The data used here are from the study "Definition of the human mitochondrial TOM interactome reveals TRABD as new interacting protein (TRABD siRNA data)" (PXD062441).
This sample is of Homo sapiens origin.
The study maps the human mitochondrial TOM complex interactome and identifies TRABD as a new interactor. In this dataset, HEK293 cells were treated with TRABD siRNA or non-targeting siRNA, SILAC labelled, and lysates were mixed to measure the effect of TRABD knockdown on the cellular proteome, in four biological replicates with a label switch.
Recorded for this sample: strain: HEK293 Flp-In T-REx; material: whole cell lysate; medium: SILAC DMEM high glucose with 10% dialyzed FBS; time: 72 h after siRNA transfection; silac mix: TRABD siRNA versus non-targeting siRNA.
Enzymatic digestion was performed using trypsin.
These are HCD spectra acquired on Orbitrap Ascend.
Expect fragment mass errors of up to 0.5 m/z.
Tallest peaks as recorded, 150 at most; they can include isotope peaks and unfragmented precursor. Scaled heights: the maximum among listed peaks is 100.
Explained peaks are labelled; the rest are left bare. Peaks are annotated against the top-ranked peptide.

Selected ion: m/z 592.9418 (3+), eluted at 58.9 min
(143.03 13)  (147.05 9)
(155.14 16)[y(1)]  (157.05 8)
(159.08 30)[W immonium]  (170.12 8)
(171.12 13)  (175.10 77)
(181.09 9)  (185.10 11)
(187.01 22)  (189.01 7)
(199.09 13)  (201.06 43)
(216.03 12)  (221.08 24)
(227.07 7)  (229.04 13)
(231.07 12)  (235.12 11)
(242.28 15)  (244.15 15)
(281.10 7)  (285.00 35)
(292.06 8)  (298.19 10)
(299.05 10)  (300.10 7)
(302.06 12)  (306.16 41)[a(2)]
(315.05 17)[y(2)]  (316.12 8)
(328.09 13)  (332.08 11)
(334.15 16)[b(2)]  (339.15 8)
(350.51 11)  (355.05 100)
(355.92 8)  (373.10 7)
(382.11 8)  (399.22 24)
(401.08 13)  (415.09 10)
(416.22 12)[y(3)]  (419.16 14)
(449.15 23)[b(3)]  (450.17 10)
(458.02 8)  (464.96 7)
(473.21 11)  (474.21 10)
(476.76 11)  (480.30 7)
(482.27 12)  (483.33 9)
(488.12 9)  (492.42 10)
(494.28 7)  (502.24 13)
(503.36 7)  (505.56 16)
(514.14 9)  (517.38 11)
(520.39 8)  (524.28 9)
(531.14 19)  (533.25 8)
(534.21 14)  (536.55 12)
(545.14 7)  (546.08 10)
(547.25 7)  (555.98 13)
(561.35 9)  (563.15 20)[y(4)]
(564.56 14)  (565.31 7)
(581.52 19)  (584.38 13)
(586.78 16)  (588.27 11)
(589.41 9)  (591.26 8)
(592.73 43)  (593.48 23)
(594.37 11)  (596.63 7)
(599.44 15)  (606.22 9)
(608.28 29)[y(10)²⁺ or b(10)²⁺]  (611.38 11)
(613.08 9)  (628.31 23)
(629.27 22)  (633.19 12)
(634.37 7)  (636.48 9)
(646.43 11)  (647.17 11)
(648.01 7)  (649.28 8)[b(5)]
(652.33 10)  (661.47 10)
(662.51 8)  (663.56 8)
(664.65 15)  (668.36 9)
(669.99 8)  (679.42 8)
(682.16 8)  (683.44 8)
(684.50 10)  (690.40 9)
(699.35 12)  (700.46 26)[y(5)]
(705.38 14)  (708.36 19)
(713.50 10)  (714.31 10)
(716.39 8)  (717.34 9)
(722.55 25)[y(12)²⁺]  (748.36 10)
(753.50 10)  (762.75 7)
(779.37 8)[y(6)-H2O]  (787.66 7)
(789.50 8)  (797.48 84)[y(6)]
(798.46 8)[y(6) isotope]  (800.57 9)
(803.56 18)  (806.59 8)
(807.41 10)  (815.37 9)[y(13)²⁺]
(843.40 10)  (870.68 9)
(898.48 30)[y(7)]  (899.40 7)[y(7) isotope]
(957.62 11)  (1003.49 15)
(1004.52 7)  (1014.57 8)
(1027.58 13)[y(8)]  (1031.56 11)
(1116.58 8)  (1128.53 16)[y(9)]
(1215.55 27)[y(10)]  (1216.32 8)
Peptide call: FWDLSTETPHFTC[Carbamidomethyl]K[Label:13C(6)15N(2)] (confidence 99%)
Modifications: carbamidomethylation on C13 and a heavy SILAC label on K14; Theoretical neutral mass: 1775.8069 Da; Error: -1.8 ppm; Backbone bonds with an ion: 13 of 13; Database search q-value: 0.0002; Protein: Notchless protein homolog 1 (NLE1, Q9NVX2); Residues: 140-153; Organism: Homo sapiens; Observed mass: 1775.804 Da; Order not fixed by the main ion series: none